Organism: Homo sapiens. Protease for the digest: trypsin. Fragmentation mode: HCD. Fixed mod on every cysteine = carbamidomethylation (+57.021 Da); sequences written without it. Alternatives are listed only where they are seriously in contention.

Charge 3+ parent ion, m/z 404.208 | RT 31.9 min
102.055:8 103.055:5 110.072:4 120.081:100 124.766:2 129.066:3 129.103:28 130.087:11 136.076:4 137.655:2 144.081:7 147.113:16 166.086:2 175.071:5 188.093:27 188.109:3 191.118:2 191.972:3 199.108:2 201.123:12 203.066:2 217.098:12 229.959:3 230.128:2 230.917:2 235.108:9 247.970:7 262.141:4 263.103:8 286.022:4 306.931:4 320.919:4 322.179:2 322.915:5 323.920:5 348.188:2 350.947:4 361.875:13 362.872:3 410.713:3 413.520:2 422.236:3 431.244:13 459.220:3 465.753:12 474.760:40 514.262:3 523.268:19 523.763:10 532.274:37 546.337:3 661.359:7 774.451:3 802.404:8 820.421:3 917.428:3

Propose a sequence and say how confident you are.
FDSSLDRKDK (confident)

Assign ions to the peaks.
  120.081 Imm-F
  129.103 y1-H2O+
  130.087 y1-NH3+
  147.113 y1+
  175.071 int(SS)
  201.123 int(SL)
  203.066 int(DS)
  235.108 a2+
  262.141 y2+
  263.103 b2+
  322.179 y5-H2O++
  422.236 y7-H2O++
  431.244 y7++
  465.753 y8-H2O++
  474.760 y8++
  523.268 y9-H2O++
  523.763 y9-NH3++
  532.274 y9++
  546.337 y4+
  661.359 y5+
  774.451 y6+

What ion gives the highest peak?
That peak, m/z 120.081, is Imm-F: the immonium ion of phenylalanine.

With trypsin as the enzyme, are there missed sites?
n = 2; after R7 and K8.